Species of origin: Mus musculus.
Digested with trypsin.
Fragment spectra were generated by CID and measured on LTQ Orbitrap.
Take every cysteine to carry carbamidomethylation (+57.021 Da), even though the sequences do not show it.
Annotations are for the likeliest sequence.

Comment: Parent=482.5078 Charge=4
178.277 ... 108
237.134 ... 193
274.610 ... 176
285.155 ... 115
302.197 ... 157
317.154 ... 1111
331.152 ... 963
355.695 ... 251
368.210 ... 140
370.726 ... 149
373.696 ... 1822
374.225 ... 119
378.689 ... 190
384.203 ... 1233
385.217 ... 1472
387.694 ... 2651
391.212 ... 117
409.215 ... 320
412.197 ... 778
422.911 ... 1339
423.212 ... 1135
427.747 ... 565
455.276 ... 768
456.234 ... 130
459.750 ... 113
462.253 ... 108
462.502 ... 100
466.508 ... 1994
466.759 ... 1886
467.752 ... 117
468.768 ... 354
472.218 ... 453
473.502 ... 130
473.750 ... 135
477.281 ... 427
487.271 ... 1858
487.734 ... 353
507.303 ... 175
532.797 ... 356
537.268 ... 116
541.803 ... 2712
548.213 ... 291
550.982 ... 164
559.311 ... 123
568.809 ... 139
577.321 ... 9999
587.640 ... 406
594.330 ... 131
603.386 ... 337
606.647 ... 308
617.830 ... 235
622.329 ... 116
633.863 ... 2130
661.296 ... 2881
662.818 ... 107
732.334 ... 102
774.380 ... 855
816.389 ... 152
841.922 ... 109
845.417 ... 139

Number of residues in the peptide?
Its length is 16 residues.

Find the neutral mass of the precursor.
1926.002 Da = 4 × (m/z − 1.00728).

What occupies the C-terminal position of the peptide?
K, that is, lysine.

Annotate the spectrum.
603.39 -> y5, 302.20 -> y5^2, 370.73 -> y6^2 +H, 427.75 -> y7^2 +N, 477.28 -> y8^2 +V, 541.80 -> y9^2 +E, 577.32 -> y10^2 +A, 385.22 -> y10^3, 633.86 -> y11^2 +L, 422.91 -> y11^3, 550.98 -> y14^3 +RDI, 548.21 -> b4, 274.61 -> b4^2, 661.30 -> b5 +I, 331.15 -> b5^2, 774.38 -> b6 +L, 387.69 -> b6^2, 845.42 -> b7 +A, 423.21 -> b7^2, 487.73 -> b8^2 +E, 537.27 -> b9^2 +V, 662.82 -> b11^2 +NH, 468.77 -> y8-NH3^2, 532.80 -> y9-H2O^2, 568.81 -> y10-NH3^2, 378.69 -> b6-H2O^2, 466.51 -> precursor-CH4SO^4, 466.76 -> precursor-CH4SO^4 13C

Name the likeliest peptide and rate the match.
  M(+15.99)ERDILAEVNHPFIVK [99%]

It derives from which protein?
Ribosomal protein S6 kinase alpha-2 (Rps6ka2, Q9WUT3), residues 108 to 123 (other genes whose proteins hold it: 2).

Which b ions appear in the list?
b4, b5, b6, b7, b8, b9 and b11.

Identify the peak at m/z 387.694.
The peak at m/z 387.694 is the ion b6^2, which here means the first 6 residues (MERDIL), charge 2+.